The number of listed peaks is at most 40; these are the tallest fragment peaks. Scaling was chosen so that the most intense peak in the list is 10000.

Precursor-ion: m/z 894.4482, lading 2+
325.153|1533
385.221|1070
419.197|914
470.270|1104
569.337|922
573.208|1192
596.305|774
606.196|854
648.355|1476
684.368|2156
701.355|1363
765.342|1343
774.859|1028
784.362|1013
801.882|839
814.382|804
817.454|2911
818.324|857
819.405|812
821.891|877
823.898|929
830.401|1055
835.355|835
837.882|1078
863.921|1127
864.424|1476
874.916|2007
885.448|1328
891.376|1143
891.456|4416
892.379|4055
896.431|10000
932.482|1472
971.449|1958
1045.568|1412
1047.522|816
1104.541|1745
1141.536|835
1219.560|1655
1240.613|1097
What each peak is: 385.221 y3, 470.270 b5, 569.337 b6, 684.368 b7, 801.882 y15^2, 817.454 y7, 885.448 precursor-H2O^2, 932.482 y8, 971.449 b10, 1047.522 y9, 1104.541 y10, 1141.536 b12, 1219.560 y11, 1240.613 b13
Assignment: GKGQVVDGDN(+0.98)GIVYTHK 99%
Elemental formula: C77H122N22O27; Monoisotopic mass: 1786.8850 Da; Precursor mass error: -1.7 ppm; Intensity explained: 31%; Cleavages seen: 10 of 16; Observed mass: 1786.882 Da; Order not fixed by the main ion series: G1-K2, G3-V5, G11-I12, T15-K17

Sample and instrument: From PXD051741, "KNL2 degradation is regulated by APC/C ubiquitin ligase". The sample under study is from Arabidopsis thaliana. Digestion was done with trypsin. The mass spectrometer used for acquisition was maXis.